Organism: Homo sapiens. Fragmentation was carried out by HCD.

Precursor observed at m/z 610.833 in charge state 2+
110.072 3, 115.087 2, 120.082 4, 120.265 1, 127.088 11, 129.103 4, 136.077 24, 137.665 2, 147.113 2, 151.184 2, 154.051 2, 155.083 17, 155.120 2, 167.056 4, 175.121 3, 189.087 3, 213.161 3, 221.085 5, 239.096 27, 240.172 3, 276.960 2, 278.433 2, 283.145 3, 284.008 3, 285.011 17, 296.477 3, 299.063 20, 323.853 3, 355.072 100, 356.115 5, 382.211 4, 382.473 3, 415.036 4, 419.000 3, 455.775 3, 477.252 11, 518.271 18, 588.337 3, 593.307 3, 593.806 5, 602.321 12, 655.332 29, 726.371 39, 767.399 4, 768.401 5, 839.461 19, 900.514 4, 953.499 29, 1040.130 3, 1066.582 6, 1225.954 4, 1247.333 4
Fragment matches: 175.121 -> y1 +R; 518.271 -> y4 +QQS; 655.332 -> y5 +H; 726.371 -> y6 +A; 839.461 -> y7 +L; 953.499 -> y8 +N; 477.252 -> y8^2+; 1066.582 -> y9 +L; 155.083 -> b2 +GP; 382.211 -> b4 +LN; 127.088 -> a2; 240.172 -> a3; 602.321 -> parent-17^2+; 110.072 -> Imm-H
Likeliest peptide: GPLNLAHQQSR
Est. probability: 99%
Modified residues: none
Molecular formula: C51H85N19O16
Protein: Nuclear receptor-binding factor 2 (NRBF2, Q96F24)
Position in protein: 6-16
Taxon: Homo sapiens
Precursor neutral mass: 1219.651 Da